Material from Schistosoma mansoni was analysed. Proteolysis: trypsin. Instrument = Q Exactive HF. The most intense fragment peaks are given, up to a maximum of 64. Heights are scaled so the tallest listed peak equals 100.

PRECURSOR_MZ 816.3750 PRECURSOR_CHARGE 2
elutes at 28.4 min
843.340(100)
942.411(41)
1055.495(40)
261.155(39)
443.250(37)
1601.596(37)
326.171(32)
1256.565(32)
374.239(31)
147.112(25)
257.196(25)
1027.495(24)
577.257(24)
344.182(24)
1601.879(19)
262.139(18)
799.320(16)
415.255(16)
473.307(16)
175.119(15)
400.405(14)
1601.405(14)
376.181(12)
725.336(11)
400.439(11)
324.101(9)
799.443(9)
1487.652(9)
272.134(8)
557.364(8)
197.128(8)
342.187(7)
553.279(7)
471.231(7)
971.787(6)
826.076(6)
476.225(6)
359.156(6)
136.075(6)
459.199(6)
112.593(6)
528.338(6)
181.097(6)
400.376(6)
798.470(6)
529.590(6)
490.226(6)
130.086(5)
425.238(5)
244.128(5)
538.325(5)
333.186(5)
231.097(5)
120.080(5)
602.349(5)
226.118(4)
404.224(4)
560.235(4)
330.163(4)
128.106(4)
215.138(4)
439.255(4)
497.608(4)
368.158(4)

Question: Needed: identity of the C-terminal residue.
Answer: That is lysine (K).

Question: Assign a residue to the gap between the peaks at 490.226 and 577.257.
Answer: With a residue mass of 87.032, serine (S) matches the gap of 87.031.

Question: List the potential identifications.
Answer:
1. GQREPC[Carbamidomethyl]DVLSNNDK - 99%

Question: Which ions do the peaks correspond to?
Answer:
843.340  b7
942.411  b8
1055.495  b9
1256.565  b11
147.112  y1
1027.495  a9
577.257  y5
262.139  y2
376.181  y3
342.187  b3
471.231  b4
359.156  y3-NH3
490.226  y4
130.086  y1-NH3
244.128  y2-H2O
560.235  y5-NH3